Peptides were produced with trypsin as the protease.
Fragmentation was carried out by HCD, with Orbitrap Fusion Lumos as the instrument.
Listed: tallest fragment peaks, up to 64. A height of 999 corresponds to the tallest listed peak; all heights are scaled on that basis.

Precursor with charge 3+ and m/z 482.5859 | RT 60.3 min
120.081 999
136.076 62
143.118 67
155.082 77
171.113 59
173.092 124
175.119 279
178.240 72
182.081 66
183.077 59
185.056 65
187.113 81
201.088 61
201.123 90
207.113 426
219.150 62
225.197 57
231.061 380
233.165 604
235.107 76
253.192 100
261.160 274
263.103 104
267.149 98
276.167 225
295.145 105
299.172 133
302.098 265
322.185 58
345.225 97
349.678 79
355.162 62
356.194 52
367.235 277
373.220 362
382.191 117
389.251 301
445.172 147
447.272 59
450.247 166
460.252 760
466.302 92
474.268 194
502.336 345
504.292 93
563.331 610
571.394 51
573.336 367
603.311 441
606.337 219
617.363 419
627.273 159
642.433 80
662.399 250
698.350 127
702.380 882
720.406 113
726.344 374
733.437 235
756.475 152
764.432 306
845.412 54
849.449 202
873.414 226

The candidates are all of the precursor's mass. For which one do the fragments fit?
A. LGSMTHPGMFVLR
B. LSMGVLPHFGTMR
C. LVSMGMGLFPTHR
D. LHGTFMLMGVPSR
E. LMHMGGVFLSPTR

Answer: E
The matched b and y ions number 2 for A, 3 for B, 2 for C, 1 for D and 11 for E.

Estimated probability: 99%
Labelled peaks: immonium F at 120.08, y1 at 175.12, y3^2 at 187.11, y2 at 276.17, y3-NH3 at 356.19, y3 at 373.22, b3 at 382.19, y4 at 460.25, y5 at 573.34, b6 at 627.27, a7 at 698.35, y6 at 720.41, b7 at 726.34, a8 at 845.41, b8 at 873.41
Further peaks fit a co-eluting peptide: DDAVIQFR (2+), giving b2 at 231.06, b3 at 302.10, y2 at 322.19, y3 at 450.25, y4 at 563.33, y5 at 662.40, y6 at 733.44